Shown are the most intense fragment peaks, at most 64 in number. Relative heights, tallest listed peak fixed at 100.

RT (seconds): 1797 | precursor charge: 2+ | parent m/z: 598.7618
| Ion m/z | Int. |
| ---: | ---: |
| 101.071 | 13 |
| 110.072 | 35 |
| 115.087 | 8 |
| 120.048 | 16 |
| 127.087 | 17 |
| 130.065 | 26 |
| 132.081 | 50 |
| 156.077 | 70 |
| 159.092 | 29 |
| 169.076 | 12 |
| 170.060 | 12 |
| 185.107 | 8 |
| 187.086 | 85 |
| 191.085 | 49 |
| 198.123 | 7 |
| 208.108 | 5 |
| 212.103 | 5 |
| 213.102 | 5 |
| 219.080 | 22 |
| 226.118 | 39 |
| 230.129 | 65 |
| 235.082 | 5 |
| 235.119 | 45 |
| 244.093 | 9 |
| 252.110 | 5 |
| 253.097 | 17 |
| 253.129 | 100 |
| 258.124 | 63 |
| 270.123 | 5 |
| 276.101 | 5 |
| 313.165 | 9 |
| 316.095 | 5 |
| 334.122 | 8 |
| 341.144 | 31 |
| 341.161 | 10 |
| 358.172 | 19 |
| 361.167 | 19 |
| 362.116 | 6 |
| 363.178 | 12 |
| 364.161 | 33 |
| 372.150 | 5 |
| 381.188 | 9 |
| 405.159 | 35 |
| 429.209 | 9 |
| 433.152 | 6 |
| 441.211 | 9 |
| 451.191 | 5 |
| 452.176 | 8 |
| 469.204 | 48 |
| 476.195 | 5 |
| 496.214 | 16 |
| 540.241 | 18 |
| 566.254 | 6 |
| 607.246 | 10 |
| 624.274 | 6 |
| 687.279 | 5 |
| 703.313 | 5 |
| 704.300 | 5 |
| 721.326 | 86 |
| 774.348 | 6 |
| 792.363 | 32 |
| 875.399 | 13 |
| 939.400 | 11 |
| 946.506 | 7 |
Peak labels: {"253.129": "y_2", "721.326": "y_6", "156.077": "y_1", "230.129": "a_2", "258.124": "b_2", "191.085": "M[Oxidation]A-CO internal", "469.204": "PQDQ internal", "235.119": "y_2-H2O", "226.118": "PQ internal", "110.072": "immonium H", "405.159": "b_3", "364.161": "y_3-NH3", "792.363": "y_7", "341.144": "PQD internal", "159.092": "immonium W", "219.080": "M[Oxidation]A internal", "361.167": "y_6²⁺", "496.214": "y_4", "875.399": "y_8-CH4SO", "101.071": "immonium Q", "363.178": "y_3-H2O", "939.400": "y_8", "607.246": "y_5-NH3", "341.161": "b_3-CH4SO", "244.093": "QD internal", "381.188": "y_3", "334.122": "WM[Oxidation] internal", "198.123": "PQ-CO internal", "566.254": "PQDQP internal", "774.348": "y_7-H2O", "624.274": "y_5", "703.313": "y_6-H2O", "476.195": "b_4", "704.300": "y_6-NH3", "372.150": "QDQ internal"}
Candidates, best first:
  AWM[Oxidation]APQDQPH (very high)
Modifications: oxidation on M3
Calculated monoisotopic mass: 1195.5080 Da
Mass error: +0.8 ppm
Cleavages seen: 8 of 9
Residues whose order the peaks leave open: A1-W2

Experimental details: Derived from Synechococcus elongatus PCC 7942 = FACHB-805. Sample conditions: strain: PCC 7942; material: isolated thylakoid membranes; genotype: wild type; medium: BG11; treatment: growth light (40 µmol photons m-2 s-1); time: 14 days. Digestion was done with trypsin. Source instrument: Q Exactive.